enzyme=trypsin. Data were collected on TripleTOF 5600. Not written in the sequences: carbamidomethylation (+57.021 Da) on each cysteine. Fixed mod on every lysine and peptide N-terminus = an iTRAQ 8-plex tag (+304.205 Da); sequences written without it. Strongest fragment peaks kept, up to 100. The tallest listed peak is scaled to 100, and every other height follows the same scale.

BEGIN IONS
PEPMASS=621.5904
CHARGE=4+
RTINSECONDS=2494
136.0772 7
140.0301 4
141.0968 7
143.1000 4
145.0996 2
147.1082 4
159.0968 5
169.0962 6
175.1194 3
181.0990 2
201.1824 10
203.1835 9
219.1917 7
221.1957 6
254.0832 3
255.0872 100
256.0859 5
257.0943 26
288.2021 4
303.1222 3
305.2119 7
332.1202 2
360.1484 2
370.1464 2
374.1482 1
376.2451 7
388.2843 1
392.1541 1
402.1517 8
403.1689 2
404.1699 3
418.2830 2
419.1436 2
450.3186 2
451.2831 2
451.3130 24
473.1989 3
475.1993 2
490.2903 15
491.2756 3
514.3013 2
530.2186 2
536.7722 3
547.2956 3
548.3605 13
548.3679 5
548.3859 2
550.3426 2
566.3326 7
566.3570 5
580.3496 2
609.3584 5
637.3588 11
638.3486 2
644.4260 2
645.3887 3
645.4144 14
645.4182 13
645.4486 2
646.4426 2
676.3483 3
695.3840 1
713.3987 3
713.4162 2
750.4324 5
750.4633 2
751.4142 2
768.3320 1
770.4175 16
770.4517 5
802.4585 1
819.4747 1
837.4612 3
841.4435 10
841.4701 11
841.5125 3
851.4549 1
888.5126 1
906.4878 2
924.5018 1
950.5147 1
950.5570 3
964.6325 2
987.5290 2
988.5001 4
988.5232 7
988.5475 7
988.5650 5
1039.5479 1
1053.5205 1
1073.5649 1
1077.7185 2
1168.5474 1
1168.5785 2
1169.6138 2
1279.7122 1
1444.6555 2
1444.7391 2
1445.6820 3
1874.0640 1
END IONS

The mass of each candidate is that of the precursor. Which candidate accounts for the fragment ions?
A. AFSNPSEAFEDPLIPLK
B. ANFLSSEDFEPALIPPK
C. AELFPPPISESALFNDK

B. The number of matched b and y ions is 2 for A, 10 for B and 2 for C.

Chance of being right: 99%
Fragment ions: {"305.2119": "tag ion", "376.2451": "b1+", "451.3130": "y1+", "490.2903": "b2+", "548.3679": "y2+", "609.3584": "a3+", "637.3588": "b3+", "645.4182": "y3+", "750.4324": "b4+", "819.4747": "b5-H2O+", "837.4612": "b5+", "906.4878": "b6-H2O+", "924.5018": "b6+", "988.5475": "y15-H2O++", "1168.5785": "b8+", "1444.6555": "b10+"}